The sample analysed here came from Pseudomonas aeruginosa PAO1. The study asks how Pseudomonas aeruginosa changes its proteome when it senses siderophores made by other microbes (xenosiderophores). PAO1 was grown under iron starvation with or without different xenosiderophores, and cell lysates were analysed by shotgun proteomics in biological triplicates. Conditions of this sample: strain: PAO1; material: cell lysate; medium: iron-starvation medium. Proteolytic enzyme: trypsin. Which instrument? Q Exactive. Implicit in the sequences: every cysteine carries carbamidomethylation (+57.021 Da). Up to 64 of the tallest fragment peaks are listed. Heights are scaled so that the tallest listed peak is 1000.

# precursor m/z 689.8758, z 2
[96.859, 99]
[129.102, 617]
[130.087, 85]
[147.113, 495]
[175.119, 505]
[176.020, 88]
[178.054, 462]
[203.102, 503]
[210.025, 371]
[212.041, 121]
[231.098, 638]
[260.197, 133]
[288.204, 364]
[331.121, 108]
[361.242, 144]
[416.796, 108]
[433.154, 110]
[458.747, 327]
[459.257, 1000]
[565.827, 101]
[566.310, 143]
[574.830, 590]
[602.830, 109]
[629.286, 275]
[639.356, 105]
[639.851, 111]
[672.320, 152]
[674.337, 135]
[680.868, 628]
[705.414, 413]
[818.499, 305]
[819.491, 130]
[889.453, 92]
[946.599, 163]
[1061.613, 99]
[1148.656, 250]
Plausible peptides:
- TESDKLSKETLK, almost certain, 99%
Molecular formula: C58H103N15O23 | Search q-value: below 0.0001 | Stretches of unproven order: S7-K8
Peak labels: 147.11 y1; 260.20 y2; 361.24 y3; 705.41 y6; 818.50 y7; 946.60 y8; 1061.61 y9; 1148.66 y10; 574.83 y10++; 639.36 y11++; 231.10 b2; 433.15 b4; 674.34 b6; 889.45 b8; 129.10 y1-H2O; 130.09 y1-NH3; 565.83 y10-H2O++; 566.31 y10-NH3++; 203.10 a2; 680.87 parent-H2O++